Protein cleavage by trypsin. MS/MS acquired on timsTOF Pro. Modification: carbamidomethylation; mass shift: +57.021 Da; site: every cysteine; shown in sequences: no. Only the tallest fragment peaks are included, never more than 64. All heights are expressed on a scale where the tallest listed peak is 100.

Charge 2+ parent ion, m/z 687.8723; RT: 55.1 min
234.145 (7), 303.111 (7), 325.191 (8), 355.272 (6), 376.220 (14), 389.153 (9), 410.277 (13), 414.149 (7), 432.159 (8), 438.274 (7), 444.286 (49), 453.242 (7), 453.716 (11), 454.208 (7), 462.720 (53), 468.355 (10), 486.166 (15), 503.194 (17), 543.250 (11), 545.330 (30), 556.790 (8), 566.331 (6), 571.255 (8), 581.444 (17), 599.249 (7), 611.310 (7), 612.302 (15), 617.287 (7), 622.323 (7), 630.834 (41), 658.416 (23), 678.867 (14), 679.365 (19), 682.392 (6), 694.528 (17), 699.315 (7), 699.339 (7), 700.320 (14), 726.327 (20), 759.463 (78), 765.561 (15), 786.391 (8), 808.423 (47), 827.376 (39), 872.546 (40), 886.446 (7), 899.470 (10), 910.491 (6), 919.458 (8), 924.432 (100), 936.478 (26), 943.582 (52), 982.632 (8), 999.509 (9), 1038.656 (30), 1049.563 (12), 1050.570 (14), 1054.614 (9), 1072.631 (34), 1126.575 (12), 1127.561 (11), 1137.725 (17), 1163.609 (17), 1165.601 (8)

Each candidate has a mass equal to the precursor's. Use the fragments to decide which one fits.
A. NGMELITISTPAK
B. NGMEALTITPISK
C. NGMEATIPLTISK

(B)

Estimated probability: 0.99
Peak annotations:
234.145	y2
303.111	b3
414.149	b4-H2O
432.159	b4
444.286	y4
486.166	b5-NH3
503.194	b5
545.330	y5
599.249	b6-NH3
622.323	y12-NH3^2+
658.416	y6
678.867	precursor-H2O^2+
679.365	precursor-NH3^2+
699.315	b7-H2O
759.463	y7
872.546	y8
943.582	y9
1054.614	y10-H2O
1072.631	y10
Apparently also in the isolation window: KLLILLATDGVPTDNQGHR, 3+, precursor 687.72. Ions: b3 355.272, b4 468.355, b5 581.444, b6 694.528, y6 726.327, b7 765.561, y7 827.376, y8 924.432, b10 1038.656, b11 1137.725